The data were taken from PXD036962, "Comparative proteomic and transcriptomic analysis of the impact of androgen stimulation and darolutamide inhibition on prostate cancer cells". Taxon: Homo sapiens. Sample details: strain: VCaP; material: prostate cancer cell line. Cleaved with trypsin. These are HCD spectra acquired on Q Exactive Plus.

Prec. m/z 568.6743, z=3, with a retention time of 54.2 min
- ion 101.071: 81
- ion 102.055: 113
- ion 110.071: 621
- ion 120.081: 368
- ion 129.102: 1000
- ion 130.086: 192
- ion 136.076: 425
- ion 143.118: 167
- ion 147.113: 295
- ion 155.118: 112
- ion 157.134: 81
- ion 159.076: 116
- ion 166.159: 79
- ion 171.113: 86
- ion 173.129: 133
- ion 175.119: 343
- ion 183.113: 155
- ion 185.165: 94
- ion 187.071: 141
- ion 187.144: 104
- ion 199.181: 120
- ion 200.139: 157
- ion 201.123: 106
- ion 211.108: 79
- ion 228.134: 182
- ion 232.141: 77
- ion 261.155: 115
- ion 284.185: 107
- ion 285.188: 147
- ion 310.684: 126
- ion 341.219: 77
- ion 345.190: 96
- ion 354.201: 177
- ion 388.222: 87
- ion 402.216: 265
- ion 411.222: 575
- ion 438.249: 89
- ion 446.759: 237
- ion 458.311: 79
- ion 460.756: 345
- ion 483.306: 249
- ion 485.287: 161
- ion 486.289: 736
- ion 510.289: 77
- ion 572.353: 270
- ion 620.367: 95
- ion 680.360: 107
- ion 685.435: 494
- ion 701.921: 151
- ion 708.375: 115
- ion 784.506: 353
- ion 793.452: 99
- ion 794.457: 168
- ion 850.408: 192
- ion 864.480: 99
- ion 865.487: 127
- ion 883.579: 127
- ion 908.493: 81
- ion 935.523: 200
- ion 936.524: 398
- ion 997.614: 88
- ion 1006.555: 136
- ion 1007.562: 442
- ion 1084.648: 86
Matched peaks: y1 175.119 | y2 232.141 | y4 458.311 | y5 572.353 | y6 685.435 | y7 784.506 | y8 883.579 | y9 997.614 | y10 1084.648 | b4 483.306 | b5 620.367 | b5²⁺ 310.684 | b6²⁺ 354.201 | b7²⁺ 411.222 | b8²⁺ 460.756 | b9²⁺ 510.289 | b2-NH3²⁺ 120.081 | b7-H2O²⁺ 402.216 | internal-INL 341.219 | Q immonium 101.071 | H immonium 110.071
Peptide call: RVVQHSNVVINLIGR
Assignment confidence: 99%
Monoisotopic mass: 1702.9955 Da | Share of listed intensity explained: 38% | Bonds covered: 10 of 14 | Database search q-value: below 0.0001 | Organism: Homo sapiens | Order not shown by the fragments: R1-Q4